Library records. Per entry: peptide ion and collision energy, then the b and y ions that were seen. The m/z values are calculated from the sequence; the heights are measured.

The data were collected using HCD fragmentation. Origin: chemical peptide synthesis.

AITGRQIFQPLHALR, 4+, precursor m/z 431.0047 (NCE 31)
166.105 1 y(4)+++
175.119 12 y(1)
185.128 23 b(2)
248.653 31 y(4)++
286.176 1 b(3)
288.203 5 y(2)
305.195 3 y(5)++
314.182 1 b(6)++
343.198 5 b(4)
353.722 38 y(6)++
359.240 28 y(3)
370.724 1 b(7)++
417.751 1 y(7)++
460.274 1 y(11)+++
479.281 13 y(12)+++
491.285 2 y(8)++
496.299 79 y(4)
508.288 2 b(9)++
512.963 67 y(13)+++
516.300 7 b(14)+++
547.827 1 y(9)++
550.658 4 y(14)+++
609.383 18 y(5)
611.856 1 y(10)++
627.357 2 b(6)
681.886 1 b(12)++
706.436 100 y(6)
718.418 3 y(12)++
740.441 1 b(7)
768.942 3 y(13)++
773.946 5 b(14)++
834.494 6 y(7)
981.563 2 y(8)

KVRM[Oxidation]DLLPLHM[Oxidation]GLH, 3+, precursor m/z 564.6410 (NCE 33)
156.077 100 y(1)
228.171 2 b(2)
269.161 5 y(2)
305.642 8 y(5)++
323.671 22 b(5)++
326.182 7 y(3)
362.184 5 y(6)++
380.213 20 b(6)++
384.272 2 b(3)
410.710 18 y(7)++
436.755 11 b(7)++
473.218 9 y(4)
485.281 3 b(8)++
541.823 1 b(9)++
610.277 13 y(5)
646.334 11 b(5)
712.381 2 b(12)++
723.361 4 y(6)
759.418 10 b(6)
782.410 2 y(13)++
820.413 17 y(7)
872.502 9 b(7)

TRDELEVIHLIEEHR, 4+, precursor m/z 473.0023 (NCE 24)
156.593 4 y(2)++
175.119 6 y(1)
221.114 7 y(3)++
251.616 10 b(4)++
258.156 2 b(2)
308.158 5 b(5)++
311.835 7 y(7)+++
312.178 13 y(2)
342.177 3 y(5)++
349.530 7 y(8)+++
372.680 14 b(6)++
373.183 8 b(3)
382.552 18 y(9)+++
398.719 6 y(6)++
422.214 4 b(7)++
425.567 3 y(10)+++
441.220 11 y(3)
463.261 8 y(11)+++
467.249 71 y(7)++
502.226 90 b(4)
523.791 51 y(8)++
547.285 10 b(9)++
570.263 20 y(4)
573.325 83 y(9)++
603.828 9 b(10)++
615.310 54 b(5)
637.846 100 y(10)++
660.370 6 b(11)++
683.347 15 y(5)
694.388 9 y(11)++
724.891 15 b(12)++
744.352 45 b(6)
789.412 3 b(13)++
796.431 15 y(6)
843.421 17 b(7)
933.490 5 y(7)
956.505 5 b(8)

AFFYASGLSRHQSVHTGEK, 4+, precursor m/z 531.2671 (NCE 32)
147.113 11 y(1)
219.113 28 b(2)
276.155 2 y(2)
333.177 6 y(3)
366.181 7 b(3)
434.225 15 y(4)
460.244 3 y(12)+++
479.252 4 y(13)+++
508.262 14 y(14)+++
511.754 3 y(9)++
531.941 18 y(15)+++
571.283 12 y(5)
586.296 11 y(16)+++
633.321 11 y(11)++
635.318 7 y(17)+++
670.352 2 y(6)
689.863 7 y(12)++
718.374 27 y(13)++
757.384 6 y(7)
761.890 78 y(14)++
797.408 100 y(15)++
878.940 19 y(16)++
885.442 2 y(8)
952.474 3 y(17)++

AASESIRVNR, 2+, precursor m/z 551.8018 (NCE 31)
143.081 49 b(2)
175.119 91 y(1)
230.114 24 b(3)
289.162 17 y(2)
329.211 10 y(5)++
359.156 7 b(4)
372.727 83 y(6)++
388.230 38 y(3)
480.765 39 y(8)++
516.283 31 y(9)++
715.373 21 b(7)
814.442 9 b(8)
928.485 100 b(9)

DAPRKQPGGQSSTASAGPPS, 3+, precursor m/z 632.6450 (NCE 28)
106.050 1 y(1)
187.071 1 b(2)
203.103 21 y(2)
300.155 65 y(3)
357.177 13 y(4)
428.214 2 y(5)
440.225 1 b(4)
515.246 1 y(6)
518.270 1 b(10)++
561.786 1 b(11)++
586.283 1 y(7)
605.302 2 b(12)++
655.826 3 b(13)++
687.331 1 y(8)
691.345 9 b(14)++
696.379 3 b(6)
734.861 12 b(15)++
770.379 15 b(16)++
798.890 100 b(17)++
847.416 7 b(18)++
1035.533 1 b(10)

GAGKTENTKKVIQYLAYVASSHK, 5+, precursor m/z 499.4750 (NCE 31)
129.066 7 b(2)
147.113 17 y(1)
186.087 1 b(3)
186.106 1 y(3)++
229.622 4 y(4)++
265.140 12 y(5)++
284.172 15 y(2)
314.182 3 b(4)
314.674 5 y(6)++
371.204 11 y(3)
372.212 2 b(11)+++
380.185 2 b(8)++
396.206 4 y(7)++
415.230 2 b(5)
431.725 2 y(8)++
444.233 1 b(9)++
452.593 1 b(13)+++
458.236 52 y(4)
488.267 5 y(9)++
506.947 7 b(14)+++
529.273 100 y(5)
536.303 5 y(14)+++
544.273 3 b(6)
544.642 10 b(15)+++
557.814 5 b(11)++
568.321 17 b(16)+++
569.798 2 y(10)++
614.356 9 b(12)++
622.676 2 b(17)+++
628.341 25 y(6)
658.315 2 b(7)
678.386 6 b(13)++
737.399 1 b(21)+++
759.917 8 b(14)++
791.405 7 y(7)
816.459 6 b(15)++
851.978 32 b(16)++
862.442 4 y(8)
933.510 3 b(17)++

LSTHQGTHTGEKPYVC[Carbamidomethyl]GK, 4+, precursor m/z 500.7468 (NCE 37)
147.113 33 y(1)
201.123 25 b(2)
204.134 36 y(2)
362.178 41 y(6)++
364.165 100 y(3)
463.233 57 y(4)
519.258 12 y(9)++
566.939 35 y(15)+++
569.782 16 y(10)++
600.621 10 y(16)+++
626.297 34 y(5)
629.632 11 y(17)+++
717.346 15 y(13)++
723.349 90 y(6)
725.358 13 b(7)
781.375 14 y(14)++
1037.508 16 y(9)

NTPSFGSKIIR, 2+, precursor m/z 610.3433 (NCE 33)
175.119 9 y(1)
216.098 14 b(2)
410.756 8 y(7)++
454.272 7 y(8)++
502.798 100 y(9)++
553.322 8 y(10)++
673.436 17 y(6)
820.504 16 y(7)
907.536 19 y(8)
1004.589 73 y(9)

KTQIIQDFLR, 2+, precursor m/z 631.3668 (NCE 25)
175.119 22 y(1)
230.150 31 b(2)
288.203 4 y(2)
358.208 12 b(3)
435.271 58 y(3)
471.293 30 b(4)
516.795 8 y(8)++
550.298 24 y(4)
567.319 25 y(9)++
584.377 23 b(5)
678.357 54 y(5)
712.435 10 b(6)
791.441 95 y(6)
827.462 44 b(7)
904.525 64 y(7)
1032.584 75 y(8)
1087.615 10 b(9)
1133.631 100 y(9)

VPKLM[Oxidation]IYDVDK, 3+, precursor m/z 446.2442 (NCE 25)
147.113 2 y(1)
197.128 1 b(2)
238.621 1 y(4)++
262.140 2 y(2)
293.175 1 b(5)++
320.153 1 y(5)++
325.223 1 b(3)
349.717 1 b(6)++
361.208 3 y(3)
376.695 1 y(6)++
431.249 1 b(7)++
438.307 1 b(4)
450.213 1 y(7)++
476.235 3 y(4)
488.762 1 b(8)++
506.755 1 y(8)++
570.802 6 y(9)++
585.343 1 b(5)
595.810 1 b(10)++
619.328 100 y(10)++
639.298 3 y(5)
698.427 1 b(6)
752.383 1 y(6)
861.490 1 b(7)
899.418 1 y(7)
976.517 1 b(8)
1012.502 4 y(8)
1140.597 1 y(9)

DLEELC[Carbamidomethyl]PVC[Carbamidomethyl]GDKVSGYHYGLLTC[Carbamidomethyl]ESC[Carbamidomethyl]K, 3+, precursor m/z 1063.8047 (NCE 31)
147.113 6 y(1)
229.118 63 b(2)
307.143 12 y(2)
358.161 64 b(3)
394.175 22 y(3)
487.203 100 b(4)
523.218 10 y(4)
600.288 34 b(5)
683.249 16 y(5)
760.318 8 b(6)
784.296 29 y(6)
794.350 3 y(13)++
837.866 5 y(14)++
897.380 20 y(7)
951.448 6 y(16)++
1010.465 7 y(8)
1037.472 7 y(18)++
1067.486 30 y(9)
1117.487 17 y(19)++
1167.022 5 y(20)++
1215.548 52 y(21)++
1230.549 22 y(10)
1295.563 18 y(22)++
1352.105 6 y(23)++
1367.608 11 y(11)
1587.693 5 y(13)
1674.725 7 y(14)

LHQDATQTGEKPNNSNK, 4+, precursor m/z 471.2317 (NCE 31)
147.113 10 y(1)
247.622 4 b(4)++
251.150 28 b(2)
261.156 6 y(2)
283.140 7 b(5)++
333.664 13 b(6)++
348.188 7 y(3)
379.209 6 b(3)
401.214 12 y(7)++
494.236 80 b(4)
494.246 80 y(9)++
544.770 100 y(10)++
565.273 56 b(5)
608.799 17 y(11)++
666.321 15 b(6)
673.326 47 y(6)
801.421 9 y(7)

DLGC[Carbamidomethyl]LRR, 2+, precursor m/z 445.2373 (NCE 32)
175.119 17 y(1)
229.118 7 b(2)
286.140 1 b(3)
302.671 2 y(4)++
331.182 9 y(5)++
331.220 1 y(2)
387.724 100 y(6)++
444.304 1 y(3)
446.170 1 b(4)
559.254 1 b(5)
604.335 1 y(4)
661.356 5 y(5)
715.356 4 b(6)